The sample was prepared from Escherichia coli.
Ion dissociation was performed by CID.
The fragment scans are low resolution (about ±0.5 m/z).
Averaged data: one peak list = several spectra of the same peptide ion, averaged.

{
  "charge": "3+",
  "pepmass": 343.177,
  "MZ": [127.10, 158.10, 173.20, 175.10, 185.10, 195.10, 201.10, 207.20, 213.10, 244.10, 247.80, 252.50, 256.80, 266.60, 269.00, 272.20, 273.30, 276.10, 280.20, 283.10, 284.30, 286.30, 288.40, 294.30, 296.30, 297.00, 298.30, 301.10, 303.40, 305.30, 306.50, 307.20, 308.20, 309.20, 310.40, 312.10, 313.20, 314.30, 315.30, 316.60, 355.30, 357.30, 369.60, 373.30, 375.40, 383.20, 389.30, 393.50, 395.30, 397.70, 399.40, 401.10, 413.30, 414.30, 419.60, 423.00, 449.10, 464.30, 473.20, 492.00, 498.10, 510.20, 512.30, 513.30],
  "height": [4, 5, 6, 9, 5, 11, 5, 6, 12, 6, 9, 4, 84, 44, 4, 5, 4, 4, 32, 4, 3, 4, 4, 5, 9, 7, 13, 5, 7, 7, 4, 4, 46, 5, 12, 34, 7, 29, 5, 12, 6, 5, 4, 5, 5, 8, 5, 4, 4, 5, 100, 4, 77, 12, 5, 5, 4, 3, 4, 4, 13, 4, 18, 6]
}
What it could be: {"ETLGDVTHR": "99%"}
Elemental formula: C42H70N14O16
Matched intensity: 62%
Taxon: Escherichia coli
Order not shown by the fragments: E1-T2, L3-G4
Assignments: y1 175.10, b2-H2O 213.10, y4-H2O 2+ 247.80, y4 2+ 256.80, y7 3+ 266.60, b6 2+ 308.20, y2 312.10, y5 2+ 314.30, b4-H2O 383.20, y7 2+ 399.40, b4 401.10, y3 413.30, y3 iso1 414.30, y4 512.30, y4 iso1 513.30